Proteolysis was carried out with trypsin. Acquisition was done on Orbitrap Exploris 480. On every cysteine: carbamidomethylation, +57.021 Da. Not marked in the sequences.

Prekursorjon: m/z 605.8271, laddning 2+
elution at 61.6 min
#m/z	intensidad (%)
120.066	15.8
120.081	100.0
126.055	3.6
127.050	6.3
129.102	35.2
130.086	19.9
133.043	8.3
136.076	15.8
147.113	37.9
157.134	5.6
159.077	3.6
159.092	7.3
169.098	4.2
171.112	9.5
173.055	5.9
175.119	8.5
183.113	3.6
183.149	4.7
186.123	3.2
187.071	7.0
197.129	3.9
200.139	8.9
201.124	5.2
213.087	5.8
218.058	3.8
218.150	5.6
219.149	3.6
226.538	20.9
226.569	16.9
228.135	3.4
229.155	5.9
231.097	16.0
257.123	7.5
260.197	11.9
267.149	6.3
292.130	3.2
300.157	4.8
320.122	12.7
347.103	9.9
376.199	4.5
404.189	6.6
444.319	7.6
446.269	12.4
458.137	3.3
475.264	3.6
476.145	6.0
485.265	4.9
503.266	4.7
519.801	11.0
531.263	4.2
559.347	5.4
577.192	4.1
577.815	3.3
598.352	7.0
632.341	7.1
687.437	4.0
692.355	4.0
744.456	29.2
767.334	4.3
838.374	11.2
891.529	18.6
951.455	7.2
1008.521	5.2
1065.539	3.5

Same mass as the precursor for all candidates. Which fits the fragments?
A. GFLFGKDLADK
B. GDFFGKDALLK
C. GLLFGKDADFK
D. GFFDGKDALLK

B. The counts of b and y ions that match are 3 for A, 14 for B, 2 for C and 9 for D.

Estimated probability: 0.99
Assigned peaks:
  120.081 Imm-F
  147.113 y1
  129.102 y1-H2O
  744.456 y7
  130.086 y1-NH3
  891.529 y8
  320.122 b3
  446.269 y8 2+
  260.197 y2
  838.374 b8
  519.801 y9 2+
  444.319 y4
  951.455 b9
  187.071 int(DA)
  173.055 b2
  559.347 y5
  300.157 int(DAL)
  767.334 b7
  687.437 y6
  159.077 int(DA-CO)
  186.123 int(GK)
  292.130 a3